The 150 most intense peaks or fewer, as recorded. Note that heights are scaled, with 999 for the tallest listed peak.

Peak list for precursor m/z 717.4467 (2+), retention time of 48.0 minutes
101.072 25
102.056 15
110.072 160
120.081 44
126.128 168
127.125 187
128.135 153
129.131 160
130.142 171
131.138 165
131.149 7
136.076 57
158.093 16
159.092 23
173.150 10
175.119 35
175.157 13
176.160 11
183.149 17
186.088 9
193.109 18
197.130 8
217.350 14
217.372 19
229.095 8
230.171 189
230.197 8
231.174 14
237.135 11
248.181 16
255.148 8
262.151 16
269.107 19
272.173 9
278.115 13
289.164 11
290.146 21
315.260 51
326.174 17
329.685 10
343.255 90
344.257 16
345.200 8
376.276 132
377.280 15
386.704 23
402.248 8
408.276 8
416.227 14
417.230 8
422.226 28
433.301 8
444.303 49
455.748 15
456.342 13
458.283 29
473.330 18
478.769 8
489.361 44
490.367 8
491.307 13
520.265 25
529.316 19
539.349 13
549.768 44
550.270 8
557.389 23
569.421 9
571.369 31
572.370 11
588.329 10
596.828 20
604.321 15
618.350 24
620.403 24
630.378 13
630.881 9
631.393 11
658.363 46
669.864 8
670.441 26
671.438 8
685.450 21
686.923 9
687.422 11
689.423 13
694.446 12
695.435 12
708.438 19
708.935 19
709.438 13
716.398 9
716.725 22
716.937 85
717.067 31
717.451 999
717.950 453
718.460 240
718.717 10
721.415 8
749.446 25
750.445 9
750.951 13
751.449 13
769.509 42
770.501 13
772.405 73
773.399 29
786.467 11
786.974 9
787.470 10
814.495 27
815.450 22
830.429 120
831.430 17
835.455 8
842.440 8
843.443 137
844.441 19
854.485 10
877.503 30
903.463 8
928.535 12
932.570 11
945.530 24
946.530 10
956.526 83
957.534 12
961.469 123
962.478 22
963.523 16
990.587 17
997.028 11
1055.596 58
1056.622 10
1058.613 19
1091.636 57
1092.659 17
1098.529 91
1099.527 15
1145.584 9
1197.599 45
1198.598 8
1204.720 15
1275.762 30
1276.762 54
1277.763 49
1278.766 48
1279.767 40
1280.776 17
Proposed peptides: {"(+229.16)-ITLQEMLK(+229.16)": "firm"}
Molecular formula: C59[13C]8H118N12[15N]2O17S; Monoisotopic mass: 1432.8729 Da; Explained intensity: 54%; Cleavages seen: 7 of 7; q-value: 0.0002; Residues whose order the peaks leave open: none
Labelled peaks: 376.276 -> y1 | 489.361 -> y2 | 620.403 -> y3 | 749.446 -> y4 | 877.503 -> y5 | 990.587 -> y6 | 1091.636 -> y7 | 343.255 -> b1 | 444.303 -> b2 | 557.389 -> b3 | 685.450 -> b4 | 814.495 -> b5 | 945.530 -> b6 | 1058.613 -> b7 | 315.260 -> a1 | 708.438 -> parent-H2O++ | 708.935 -> parent-NH3++ | 717.451 -> parent++ | 101.072 -> immonium Q | 102.056 -> immonium E | 230.171 -> whole tag | 126.128 -> reporter | 127.125 -> reporter | 128.135 -> reporter | 129.131 -> reporter | 130.142 -> reporter | 131.138 -> reporter | 131.149 -> reporter | 231.174 -> whole tag isotope | 344.257 -> b1 isotope | 377.280 -> y1 isotope | 490.367 -> y2 isotope | 709.438 -> parent-NH3++ isotope | 717.950 -> parent++ isotope | 750.445 -> y4 isotope | 946.530 -> b6 isotope
Probable co-eluting peptide: (+229.16)-LDAENAIVHMGGQWLGGR (3+, m/z 718.38): 175.119 -> y1 | 289.164 -> y3 | 402.248 -> y4 | 458.283 -> b2 | 529.316 -> b3 | 588.329 -> y5 | 658.363 -> b4 | 772.405 -> b5 | 830.429 -> y8 | 843.443 -> b6 | 956.526 -> b7 | 961.469 -> y9 | 1055.596 -> b8 | 1098.529 -> y10 | 1197.599 -> y11

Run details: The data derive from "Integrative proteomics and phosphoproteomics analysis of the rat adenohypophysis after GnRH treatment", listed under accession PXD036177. The sample is from Rattus norvegicus. Sample details: material: adenohypophysis; multiplexed conditions: negative control and GnRH (gonadorelin) treated. Proteolytic enzyme: trypsin. MS2 spectra: HCD, acquired on Q Exactive HF.